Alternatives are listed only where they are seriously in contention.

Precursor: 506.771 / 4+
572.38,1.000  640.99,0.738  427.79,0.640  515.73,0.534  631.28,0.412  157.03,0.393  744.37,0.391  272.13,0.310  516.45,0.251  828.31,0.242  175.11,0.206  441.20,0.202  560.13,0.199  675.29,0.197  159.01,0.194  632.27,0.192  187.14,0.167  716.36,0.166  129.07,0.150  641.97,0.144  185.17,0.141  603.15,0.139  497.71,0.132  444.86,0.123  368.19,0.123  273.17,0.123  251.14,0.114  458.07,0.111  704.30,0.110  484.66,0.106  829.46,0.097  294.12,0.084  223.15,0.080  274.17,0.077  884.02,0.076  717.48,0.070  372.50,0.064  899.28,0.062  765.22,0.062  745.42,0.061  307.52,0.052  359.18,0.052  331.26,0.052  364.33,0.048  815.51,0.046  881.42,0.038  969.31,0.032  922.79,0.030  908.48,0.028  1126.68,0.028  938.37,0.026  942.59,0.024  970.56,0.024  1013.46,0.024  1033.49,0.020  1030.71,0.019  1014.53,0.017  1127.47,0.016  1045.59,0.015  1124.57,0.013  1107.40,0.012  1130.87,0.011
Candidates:
* SRSDNALHLASEREVIAR - confident, 99%
Mods: none
Elemental formula: C83H142N30O29
Share of listed intensity explained: 62%
Cleavages seen: 11 of 17
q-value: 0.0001
From protein: Prickle-like protein 2 (Prickle2, Q80Y24)
Peak annotations: y(1)-18 157.03 | y(1) 175.11 | y(5)(2+) 294.12 | b(3) 331.26 | y(3) 359.18 | y(11)(3+) 427.79 | b(8)(2+) or y(4)-17 441.20 | y(4) 458.07 | b(9)(2+) 497.71 | y(9)(2+) 515.73 | b(5) 560.13 | y(10)(2+) 572.38 | b(6) 631.28 | b(6) iso1 632.27 | y(11)(2+) 640.99 | a(7) 716.36 | b(7) 744.37 | b(7) iso1 745.42 | b(8) 881.42 | y(8)-17 942.59 | y(17)(2+) 969.31 | y(9)-17 1013.46 | y(9)-17 iso1 1014.53 | y(9) 1030.71 | y(10)-17 1126.68

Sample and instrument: Species sampled: Mus musculus. Conditions of this sample: strain: Swiss; material: brain synaptic membrane fraction; time: postnatal day 15. Peptides were produced with trypsin as the protease. Fragmentation by HCD; spectra measured on Orbitrap Fusion. Fragments were measured at unit resolution, so match them within 0.5 m/z.